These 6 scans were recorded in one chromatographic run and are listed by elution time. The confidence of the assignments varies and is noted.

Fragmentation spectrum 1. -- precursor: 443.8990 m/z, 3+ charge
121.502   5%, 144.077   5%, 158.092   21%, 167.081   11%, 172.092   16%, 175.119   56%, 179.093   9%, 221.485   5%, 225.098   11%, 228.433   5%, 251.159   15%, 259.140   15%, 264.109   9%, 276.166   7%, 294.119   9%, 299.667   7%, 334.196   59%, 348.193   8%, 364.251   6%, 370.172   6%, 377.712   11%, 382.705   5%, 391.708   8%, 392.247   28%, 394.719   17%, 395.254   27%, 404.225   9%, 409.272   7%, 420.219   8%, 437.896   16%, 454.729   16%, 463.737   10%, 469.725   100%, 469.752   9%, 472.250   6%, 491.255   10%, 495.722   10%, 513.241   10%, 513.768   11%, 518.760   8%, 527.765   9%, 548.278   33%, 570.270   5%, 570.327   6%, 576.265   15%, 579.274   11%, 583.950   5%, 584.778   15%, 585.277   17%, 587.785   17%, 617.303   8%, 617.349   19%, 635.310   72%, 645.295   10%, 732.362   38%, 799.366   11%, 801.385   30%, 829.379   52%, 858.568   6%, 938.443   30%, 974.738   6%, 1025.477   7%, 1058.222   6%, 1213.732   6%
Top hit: (tmtpro)-SHS(-h2o)PSGSQTR (90%)
Modified residues: a TMTpro tag on the N-terminus and dehydration on S3; Elemental formula: C48[13C]7H89N17[15N]2O19; Backbone bonds with an ion: 9 of 9; From protein: E3 ubiquitin-protein ligase RBBP6 (RBBP6, Q7Z6E9); Precursor neutral mass: 1328.675 Da; Order not shown by the fragments: none
Peak annotations:
121.502   5% <none>, 144.077   5% <none>, 158.092   21% <y1-NH3>, 167.081   11% <int. S(-h2o)P>, 172.092   16% <none>, 175.119   56% <y1>, 179.093   9% <none>, 221.485   5% <none>, 225.098   11% <none>, 228.433   5% <none>, 251.159   15% <none>, 259.140   15% <y2-NH3>, 264.109   9% <none>, 276.166   7% <y2>, 294.119   9% <none>, 299.667   7% <b3++>, 334.196   59% <none>, 348.193   8% <b4++>, 364.251   6% <a1>, 370.172   6% <none>, 377.712   11% <none>, 382.705   5% <b5-H2O++>, 391.708   8% <b5++>, 392.247   28% <b1>, 394.719   17% <none>, 395.254   27% <none>, 404.225   9% <y3>, 409.272   7% <none>, 420.219   8% <b6++>, 437.896   16% <precursor-H2O+++>, 454.729   16% <b7-H2O++>, 463.737   10% <b7++>, 469.725   100% <y9++>, 469.752   9% <none>, 472.250   6% <none>, 491.255   10% <y4>, 495.722   10% <none>, 513.241   10% <none>, 513.768   11% <none>, 518.760   8% <b8-H2O++>, 527.765   9% <b8++>, 548.278   33% <y5>, 570.270   5% <none>, 570.327   6% <a3>, 576.265   15% <none>, 579.274   11% <none>, 583.950   5% <none>, 584.778   15% <none>, 585.277   17% <none>, 587.785   17% <none>, 617.303   8% <y6-H2O>, 617.349   19% <none>, 635.310   72% <y6>, 645.295   10% <none>, 732.362   38% <y7>, 799.366   11% <none>, 801.385   30% <y8>, 829.379   52% <none>, 858.568   6% <none>, 938.443   30% <y9>, 974.738   6% <none>, 1025.477   7% <none>, 1058.222   6% <none>, 1213.732   6% <none>

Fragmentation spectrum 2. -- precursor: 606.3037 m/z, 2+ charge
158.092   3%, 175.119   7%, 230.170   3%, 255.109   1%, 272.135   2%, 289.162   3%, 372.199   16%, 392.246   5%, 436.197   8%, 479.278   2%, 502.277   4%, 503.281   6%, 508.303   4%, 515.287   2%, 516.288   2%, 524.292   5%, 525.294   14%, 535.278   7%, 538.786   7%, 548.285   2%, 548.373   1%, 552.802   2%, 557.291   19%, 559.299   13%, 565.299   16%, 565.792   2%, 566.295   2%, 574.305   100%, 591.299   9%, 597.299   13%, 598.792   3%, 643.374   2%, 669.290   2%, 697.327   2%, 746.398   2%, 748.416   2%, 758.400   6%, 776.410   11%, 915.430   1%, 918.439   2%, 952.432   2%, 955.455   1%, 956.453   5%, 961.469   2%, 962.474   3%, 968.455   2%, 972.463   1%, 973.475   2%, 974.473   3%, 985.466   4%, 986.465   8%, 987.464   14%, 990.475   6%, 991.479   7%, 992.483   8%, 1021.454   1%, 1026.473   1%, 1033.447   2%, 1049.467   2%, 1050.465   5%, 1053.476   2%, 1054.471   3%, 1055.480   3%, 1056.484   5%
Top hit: (tmtpro)-SSS(-h2o)LDM(ox)NR (35%)
Precursor neutral mass: 1210.593 Da
Peak annotations:
158.092   3% <y1-NH3>, 175.119   7% <y1>, 230.170   3% <none>, 255.109   1% <none>, 272.135   2% <y2-NH3>, 289.162   3% <y2>, 372.199   16% <y3-CH4SO>, 392.246   5% <b1>, 436.197   8% <y3>, 479.278   2% <b2>, 502.277   4% <none>, 503.281   6% <none>, 508.303   4% <none>, 515.287   2% <none>, 516.288   2% <none>, 524.292   5% <none>, 525.294   14% <none>, 535.278   7% <none>, 538.786   7% <none>, 548.285   2% <none>, 548.373   1% <none>, 552.802   2% <none>, 557.291   19% <none>, 559.299   13% <none>, 565.299   16% <none>, 565.792   2% <none>, 566.295   2% <none>, 574.305   100% <precursor-CH4SO++>, 591.299   9% <none>, 597.299   13% <precursor-H2O++>, 598.792   3% <none>, 643.374   2% <b4-H2O>, 669.290   2% <none>, 697.327   2% <none>, 746.398   2% <none>, 748.416   2% <a5>, 758.400   6% <b5-H2O>, 776.410   11% <b5>, 915.430   1% <none>, 918.439   2% <none>, 952.432   2% <none>, 955.455   1% <none>, 956.453   5% <none>, 961.469   2% <none>, 962.474   3% <none>, 968.455   2% <none>, 972.463   1% <none>, 973.475   2% <none>, 974.473   3% <none>, 985.466   4% <none>, 986.465   8% <none>, 987.464   14% <none>, 990.475   6% <none>, 991.479   7% <none>, 992.483   8% <none>, 1021.454   1% <none>, 1026.473   1% <none>, 1033.447   2% <none>, 1049.467   2% <none>, 1050.465   5% <none>, 1053.476   2% <none>, 1054.471   3% <none>, 1055.480   3% <none>, 1056.484   5% <none>

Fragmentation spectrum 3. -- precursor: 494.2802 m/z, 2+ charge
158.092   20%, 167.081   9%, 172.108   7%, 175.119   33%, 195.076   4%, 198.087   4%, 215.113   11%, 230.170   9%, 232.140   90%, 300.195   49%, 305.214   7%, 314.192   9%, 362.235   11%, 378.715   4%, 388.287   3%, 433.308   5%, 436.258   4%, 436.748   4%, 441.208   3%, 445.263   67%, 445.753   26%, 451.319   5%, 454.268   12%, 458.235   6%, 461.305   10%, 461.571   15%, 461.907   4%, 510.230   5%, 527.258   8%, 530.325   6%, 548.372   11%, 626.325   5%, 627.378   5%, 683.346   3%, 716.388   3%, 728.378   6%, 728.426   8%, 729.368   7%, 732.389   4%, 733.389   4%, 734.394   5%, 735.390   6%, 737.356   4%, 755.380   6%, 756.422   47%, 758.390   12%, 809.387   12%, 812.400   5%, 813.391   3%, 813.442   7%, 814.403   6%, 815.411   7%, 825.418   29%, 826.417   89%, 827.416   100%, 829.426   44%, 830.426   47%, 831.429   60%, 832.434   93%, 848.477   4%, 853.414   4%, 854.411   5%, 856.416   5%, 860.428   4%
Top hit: (tmtpro)-GVS(-h2o)PEGR (90%)
Modified residues: a TMTpro tag on the N-terminus and dehydration on S3; Elemental formula: C36[13C]7H71N11[15N]2O13; Backbone bonds with an ion: 6 of 6; From protein: Apical junction component 1 homolog (AJM1, C9J069); Precursor neutral mass: 986.546 Da; Order not shown by the fragments: none
Peak annotations:
158.092   20% <y1-NH3>, 167.081   9% <none>, 172.108   7% <none>, 175.119   33% <y1>, 195.076   4% <none>, 198.087   4% <none>, 215.113   11% <y2-NH3>, 230.170   9% <none>, 232.140   90% <y2>, 300.195   49% <none>, 305.214   7% <tag ion>, 314.192   9% <none>, 362.235   11% <b1>, 378.715   4% <none>, 388.287   3% <none>, 433.308   5% <a2>, 436.258   4% <none>, 436.748   4% <none>, 441.208   3% <y4-NH3>, 445.263   67% <none>, 445.753   26% <none>, 451.319   5% <none>, 454.268   12% <none>, 458.235   6% <y4>, 461.305   10% <b2>, 461.571   15% <none>, 461.907   4% <none>, 510.230   5% <y5-NH3>, 527.258   8% <y5>, 530.325   6% <b3>, 548.372   11% <none>, 626.325   5% <y6>, 627.378   5% <b4>, 683.346   3% <none>, 716.388   3% <none>, 728.378   6% <none>, 728.426   8% <a5>, 729.368   7% <none>, 732.389   4% <none>, 733.389   4% <none>, 734.394   5% <none>, 735.390   6% <none>, 737.356   4% <none>, 755.380   6% <none>, 756.422   47% <b5>, 758.390   12% <none>, 809.387   12% <none>, 812.400   5% <none>, 813.391   3% <none>, 813.442   7% <b6>, 814.403   6% <none>, 815.411   7% <none>, 825.418   29% <none>, 826.417   89% <none>, 827.416   100% <none>, 829.426   44% <none>, 830.426   47% <none>, 831.429   60% <none>, 832.434   93% <none>, 848.477   4% <none>, 853.414   4% <none>, 854.411   5% <none>, 856.416   5% <none>, 860.428   4% <none>

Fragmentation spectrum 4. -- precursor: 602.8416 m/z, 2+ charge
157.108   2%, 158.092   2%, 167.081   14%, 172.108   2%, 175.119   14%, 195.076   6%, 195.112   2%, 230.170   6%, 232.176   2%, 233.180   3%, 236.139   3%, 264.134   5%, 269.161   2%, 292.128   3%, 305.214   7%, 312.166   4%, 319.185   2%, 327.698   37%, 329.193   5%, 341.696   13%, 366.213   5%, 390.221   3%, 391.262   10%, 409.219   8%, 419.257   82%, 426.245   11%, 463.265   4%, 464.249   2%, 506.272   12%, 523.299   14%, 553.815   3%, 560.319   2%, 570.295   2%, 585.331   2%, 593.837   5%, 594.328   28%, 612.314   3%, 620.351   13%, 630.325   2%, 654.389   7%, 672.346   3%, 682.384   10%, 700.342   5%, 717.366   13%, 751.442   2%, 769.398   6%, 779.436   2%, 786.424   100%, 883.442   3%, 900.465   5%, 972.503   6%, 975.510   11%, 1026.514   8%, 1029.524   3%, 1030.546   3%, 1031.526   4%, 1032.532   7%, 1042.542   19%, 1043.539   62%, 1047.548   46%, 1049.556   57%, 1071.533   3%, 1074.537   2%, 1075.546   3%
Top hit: (tmtpro)-NPS(-h2o)PPPPGR (90%)
Modified residues: a TMTpro tag on the N-terminus and dehydration on S3; Elemental formula: C48[13C]7H86N14[15N]2O14; Backbone bonds with an ion: 6 of 8; From protein: Protein SAAL1 (SAAL1, Q96ER3); Precursor neutral mass: 1203.669 Da; Order not shown by the fragments: P2-S3, P7-G8
Peak annotations:
157.108   2% <y1-H2O>, 158.092   2% <y1-NH3>, 167.081   14% <int. PS(-h2o)>, 172.108   2% <none>, 175.119   14% <y1>, 195.076   6% <none>, 195.112   2% <int. PP>, 230.170   6% <none>, 232.176   2% <none>, 233.180   3% <none>, 236.139   3% <none>, 264.134   5% <int. PS(-h2o)P>, 269.161   2% <none>, 292.128   3% <none>, 305.214   7% <tag ion>, 312.166   4% <y3-NH3>, 319.185   2% <none>, 327.698   37% <none>, 329.193   5% <y3>, 341.696   13% <none>, 366.213   5% <none>, 390.221   3% <none>, 391.262   10% <a1>, 409.219   8% <y4-NH3>, 419.257   82% <b1>, 426.245   11% <y4>, 463.265   4% <none>, 464.249   2% <none>, 506.272   12% <y5-NH3>, 523.299   14% <y5>, 553.815   3% <none>, 560.319   2% <none>, 570.295   2% <none>, 585.331   2% <b3>, 593.837   5% <precursor-H2O++>, 594.328   28% <precursor-NH3++>, 612.314   3% <none>, 620.351   13% <y6>, 630.325   2% <none>, 654.389   7% <a4>, 672.346   3% <y7-NH3>, 682.384   10% <b4>, 700.342   5% <none>, 717.366   13% <none>, 751.442   2% <a5>, 769.398   6% <y8-NH3>, 779.436   2% <b5>, 786.424   100% <y8>, 883.442   3% <none>, 900.465   5% <none>, 972.503   6% <none>, 975.510   11% <none>, 1026.514   8% <none>, 1029.524   3% <none>, 1030.546   3% <none>, 1031.526   4% <none>, 1032.532   7% <none>, 1042.542   19% <none>, 1043.539   62% <none>, 1047.548   46% <none>, 1049.556   57% <none>, 1071.533   3% <none>, 1074.537   2% <none>, 1075.546   3% <none>

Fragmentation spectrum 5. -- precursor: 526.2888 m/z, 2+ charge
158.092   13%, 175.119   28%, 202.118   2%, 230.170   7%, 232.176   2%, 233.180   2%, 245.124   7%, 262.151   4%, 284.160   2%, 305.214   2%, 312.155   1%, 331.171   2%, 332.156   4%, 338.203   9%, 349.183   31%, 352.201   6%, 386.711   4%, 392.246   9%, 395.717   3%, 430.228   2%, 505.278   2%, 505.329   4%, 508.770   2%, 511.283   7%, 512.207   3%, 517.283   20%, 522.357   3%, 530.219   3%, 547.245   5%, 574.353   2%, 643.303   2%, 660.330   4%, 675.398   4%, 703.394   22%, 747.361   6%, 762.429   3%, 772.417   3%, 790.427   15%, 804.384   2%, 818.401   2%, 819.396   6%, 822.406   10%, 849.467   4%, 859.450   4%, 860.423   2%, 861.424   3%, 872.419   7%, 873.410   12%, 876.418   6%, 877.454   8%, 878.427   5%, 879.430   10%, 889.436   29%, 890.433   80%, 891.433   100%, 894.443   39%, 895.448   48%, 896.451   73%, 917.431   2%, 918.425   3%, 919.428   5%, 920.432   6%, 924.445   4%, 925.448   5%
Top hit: (tmtpro)-SIS(-h2o)ESSR (85%)
Modified residues: a TMTpro tag on the N-terminus and dehydration on S3; Elemental formula: C37[13C]7H75N11[15N]2O16; Backbone bonds with an ion: 6 of 6; Precursor neutral mass: 1050.563 Da; Order not shown by the fragments: none
Peak annotations:
158.092   13% <y1-NH3>, 175.119   28% <y1>, 202.118   2% <none>, 230.170   7% <none>, 232.176   2% <none>, 233.180   2% <none>, 245.124   7% <y2-NH3>, 262.151   4% <y2>, 284.160   2% <none>, 305.214   2% <tag ion>, 312.155   1% <int. IS(-h2o)E>, 331.171   2% <y3-H2O>, 332.156   4% <y3-NH3>, 338.203   9% <none>, 349.183   31% <y3>, 352.201   6% <none>, 386.711   4% <none>, 392.246   9% <b1>, 395.717   3% <none>, 430.228   2% <none>, 505.278   2% <none>, 505.329   4% <b2>, 508.770   2% <none>, 511.283   7% <none>, 512.207   3% <none>, 517.283   20% <precursor-H2O++>, 522.357   3% <none>, 530.219   3% <y5-NH3>, 547.245   5% <y5>, 574.353   2% <b3>, 643.303   2% <y6-NH3>, 660.330   4% <y6>, 675.398   4% <a4>, 703.394   22% <b4>, 747.361   6% <none>, 762.429   3% <a5>, 772.417   3% <b5-H2O>, 790.427   15% <b5>, 804.384   2% <none>, 818.401   2% <none>, 819.396   6% <none>, 822.406   10% <none>, 849.467   4% <a6>, 859.450   4% <b6-H2O>, 860.423   2% <none>, 861.424   3% <none>, 872.419   7% <none>, 873.410   12% <none>, 876.418   6% <none>, 877.454   8% <b6>, 878.427   5% <none>, 879.430   10% <none>, 889.436   29% <none>, 890.433   80% <none>, 891.433   100% <none>, 894.443   39% <none>, 895.448   48% <none>, 896.451   73% <none>, 917.431   2% <none>, 918.425   3% <none>, 919.428   5% <none>, 920.432   6% <none>, 924.445   4% <none>, 925.448   5% <none>

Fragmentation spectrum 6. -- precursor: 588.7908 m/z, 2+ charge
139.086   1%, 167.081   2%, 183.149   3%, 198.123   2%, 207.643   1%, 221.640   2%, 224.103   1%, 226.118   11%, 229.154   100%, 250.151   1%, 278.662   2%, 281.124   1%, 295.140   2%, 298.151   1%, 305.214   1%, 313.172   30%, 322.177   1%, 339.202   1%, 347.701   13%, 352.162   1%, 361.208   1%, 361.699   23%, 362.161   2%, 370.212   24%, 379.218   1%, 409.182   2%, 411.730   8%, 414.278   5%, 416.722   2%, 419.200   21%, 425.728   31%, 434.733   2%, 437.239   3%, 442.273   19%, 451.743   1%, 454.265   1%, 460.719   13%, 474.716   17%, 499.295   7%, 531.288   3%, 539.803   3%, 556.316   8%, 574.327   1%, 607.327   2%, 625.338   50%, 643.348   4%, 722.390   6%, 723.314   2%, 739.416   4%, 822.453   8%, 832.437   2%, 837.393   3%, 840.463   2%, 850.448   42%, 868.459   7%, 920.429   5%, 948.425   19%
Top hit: (tmtpro)-HGGS(ph)PQPL (99%)
Modified residues: a TMTpro tag on the N-terminus and phosphorylation on S4; Elemental formula: C42[13C]7H79N12[15N]2O17P; Backbone bonds with an ion: 5 of 7; From protein: Serine/arginine repetitive matrix protein 2 (SRRM2, Q9UQ35); Precursor neutral mass: 1175.567 Da; Order not shown by the fragments: P5-Q6, P7-L8
Peak annotations:
139.086   1% <none>, 167.081   2% <none>, 183.149   3% <none>, 198.123   2% <int. PQ-CO>, 207.643   1% <none>, 221.640   2% <none>, 224.103   1% <none>, 226.118   11% <int. PQ>, 229.154   100% <y2>, 250.151   1% <none>, 278.662   2% <none>, 281.124   1% <none>, 295.140   2% <none>, 298.151   1% <none>, 305.214   1% <tag ion>, 313.172   30% <b4-H3PO4++>, 322.177   1% <none>, 339.202   1% <y3-H2O>, 347.701   13% <none>, 352.162   1% <none>, 361.208   1% <none>, 361.699   23% <b5-H3PO4++>, 362.161   2% <b4++>, 370.212   24% <none>, 379.218   1% <none>, 409.182   2% <none>, 411.730   8% <none>, 414.278   5% <a1>, 416.722   2% <none>, 419.200   21% <none>, 425.728   31% <b6-H3PO4++>, 434.733   2% <none>, 437.239   3% <y4-NH3>, 442.273   19% <b1>, 451.743   1% <none>, 454.265   1% <y4>, 460.719   13% <none>, 474.716   17% <b6++>, 499.295   7% <b2>, 531.288   3% <none>, 539.803   3% <precursor-H3PO4++>, 556.316   8% <b3>, 574.327   1% <none>, 607.327   2% <none>, 625.338   50% <b4-H3PO4>, 643.348   4% <none>, 722.390   6% <b5-H3PO4>, 723.314   2% <b4>, 739.416   4% <none>, 822.453   8% <none>, 832.437   2% <none>, 837.393   3% <none>, 840.463   2% <none>, 850.448   42% <b6-H3PO4>, 868.459   7% <none>, 920.429   5% <a6>, 948.425   19% <b6>

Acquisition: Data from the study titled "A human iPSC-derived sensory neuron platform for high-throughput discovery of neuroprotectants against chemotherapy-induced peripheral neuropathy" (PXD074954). The sample was taken from Homo sapiens. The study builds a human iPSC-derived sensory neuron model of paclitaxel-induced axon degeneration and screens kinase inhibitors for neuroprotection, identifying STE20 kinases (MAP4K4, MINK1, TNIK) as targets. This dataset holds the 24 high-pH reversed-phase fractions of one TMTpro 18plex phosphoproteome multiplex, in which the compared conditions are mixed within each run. The sample: run type: fraction series; extract: Fe-NTA phosphopeptide enrichment; fraction: 19. The protein sample was treated with trypsin for digestion. The mass spectrometer used was Orbitrap Ascend, with HCD as the fragmentation method.